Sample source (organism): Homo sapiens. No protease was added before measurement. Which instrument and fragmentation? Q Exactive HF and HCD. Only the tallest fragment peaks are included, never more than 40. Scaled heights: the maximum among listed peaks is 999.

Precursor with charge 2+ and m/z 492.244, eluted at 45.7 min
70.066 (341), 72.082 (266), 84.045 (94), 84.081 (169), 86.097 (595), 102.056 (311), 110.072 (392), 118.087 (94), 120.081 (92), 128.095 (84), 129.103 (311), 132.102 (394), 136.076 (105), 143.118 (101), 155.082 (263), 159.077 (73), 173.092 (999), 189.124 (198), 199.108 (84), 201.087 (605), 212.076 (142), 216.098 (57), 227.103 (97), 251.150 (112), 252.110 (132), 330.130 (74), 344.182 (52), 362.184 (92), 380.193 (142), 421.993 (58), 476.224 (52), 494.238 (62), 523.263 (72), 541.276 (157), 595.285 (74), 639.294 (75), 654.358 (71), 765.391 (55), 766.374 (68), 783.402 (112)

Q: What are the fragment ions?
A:
173.092 a2
201.087 b2
86.097 imm. L/I
132.102 y1
110.072 imm. H
102.056 imm. E
189.124 y2
541.276 y5
380.193 internal-EIH
252.110 internal-HN
251.150 internal-IH
783.402 y7
84.045 imm. E-H2O
362.184 internal-EIH-H2O
330.130 b3
159.077 internal-TG
523.263 y5-H2O
654.358 y6
766.374 y7-NH3
494.238 internal-EIHN
216.098 internal-NT
765.391 y7-H2O

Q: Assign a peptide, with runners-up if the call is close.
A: AEEIHNTGL
Confidence in the match: 99%

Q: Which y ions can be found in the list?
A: y1, y2, y5, y6 and y7.